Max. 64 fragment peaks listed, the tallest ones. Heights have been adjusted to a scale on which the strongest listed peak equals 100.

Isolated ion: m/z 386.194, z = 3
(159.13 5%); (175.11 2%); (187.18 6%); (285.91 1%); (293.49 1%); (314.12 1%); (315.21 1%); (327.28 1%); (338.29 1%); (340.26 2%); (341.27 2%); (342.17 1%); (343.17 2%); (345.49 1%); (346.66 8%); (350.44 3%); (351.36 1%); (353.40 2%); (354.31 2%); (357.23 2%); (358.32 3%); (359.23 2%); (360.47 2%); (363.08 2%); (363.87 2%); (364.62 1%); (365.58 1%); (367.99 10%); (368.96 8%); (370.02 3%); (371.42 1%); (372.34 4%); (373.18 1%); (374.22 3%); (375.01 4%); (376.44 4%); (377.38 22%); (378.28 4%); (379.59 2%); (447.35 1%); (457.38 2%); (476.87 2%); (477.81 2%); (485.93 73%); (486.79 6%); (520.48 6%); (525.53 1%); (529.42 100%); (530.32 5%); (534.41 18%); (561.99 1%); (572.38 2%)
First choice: VSGNQVSHSNK
Probability: 0.75
Also possible: nothing close
Observed mass: 1155.560 Da
Peak assignments: 529.42 y10++, 485.93 y9++, 187.18 b2, 159.13 a2, 358.32 b4, 572.38 y5

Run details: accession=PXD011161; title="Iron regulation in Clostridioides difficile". In terms of species, the sample is from Clostridioides difficile 050-P50-2011. Sample details: material: cells (cytoplasmic proteome); genotype: wild type; treatment: high iron; dose: 15 µM iron; time: exponential growth phase; medium: Clostridium difficile minimal medium (CDMM). Proteins were digested with trypsin. Tandem mass spectra were obtained on LTQ Orbitrap Elite by means of CID fragmentation. Fragment m/z values are accurate only to about 0.5.